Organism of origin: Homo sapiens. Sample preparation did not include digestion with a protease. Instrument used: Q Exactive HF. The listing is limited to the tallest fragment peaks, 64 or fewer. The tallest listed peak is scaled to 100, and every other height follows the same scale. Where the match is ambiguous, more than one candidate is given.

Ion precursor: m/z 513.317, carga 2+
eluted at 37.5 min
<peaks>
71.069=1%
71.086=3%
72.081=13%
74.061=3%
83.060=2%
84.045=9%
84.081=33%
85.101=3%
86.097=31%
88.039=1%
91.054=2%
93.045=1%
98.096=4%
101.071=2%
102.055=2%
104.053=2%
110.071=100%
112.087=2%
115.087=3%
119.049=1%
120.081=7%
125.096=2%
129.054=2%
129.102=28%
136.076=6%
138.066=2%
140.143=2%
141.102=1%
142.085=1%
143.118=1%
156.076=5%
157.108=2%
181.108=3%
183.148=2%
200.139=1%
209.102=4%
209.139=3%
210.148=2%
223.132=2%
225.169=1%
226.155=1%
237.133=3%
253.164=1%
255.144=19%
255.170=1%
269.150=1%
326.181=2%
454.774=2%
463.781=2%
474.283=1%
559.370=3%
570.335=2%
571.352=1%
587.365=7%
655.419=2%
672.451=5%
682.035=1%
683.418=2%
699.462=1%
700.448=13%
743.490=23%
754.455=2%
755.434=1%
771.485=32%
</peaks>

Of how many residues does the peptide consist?
It contains 9 residues.

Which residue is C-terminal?
Valine, written V.

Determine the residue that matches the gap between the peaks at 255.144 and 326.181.
Gap of 71.037 observed, consistent with residue mass 71.037 for alanine (A).

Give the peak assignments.
- 72.08: V immonium
- 86.10: L/I immonium
- 110.07: H immonium
- 112.09: R-NH3 immonium
- 120.08: F immonium
- 181.11: int AH-CO
- 209.10: int AH
- 237.13: y2-H2O
- 253.16: b2-NH3
- 255.14: y2
- 326.18: y3
- 454.77: b8++
- 474.28: b4
- 559.37: a5
- 570.34: b5-NH3
- 587.37: b5
- 672.45: a6
- 683.42: b6-NH3
- 700.45: b6
- 743.49: a7
- 754.46: b7-NH3
- 771.49: b7

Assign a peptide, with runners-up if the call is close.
{"RLFGILAHV": 0.99}

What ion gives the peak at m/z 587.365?
For m/z 587.365, the assignment is b5: the first 5 residues (RLFGI), charge 1+.

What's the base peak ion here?
Peak m/z 110.071 -> H immonium: the immonium ion of histidine.

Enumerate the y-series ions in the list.
y2 and y3.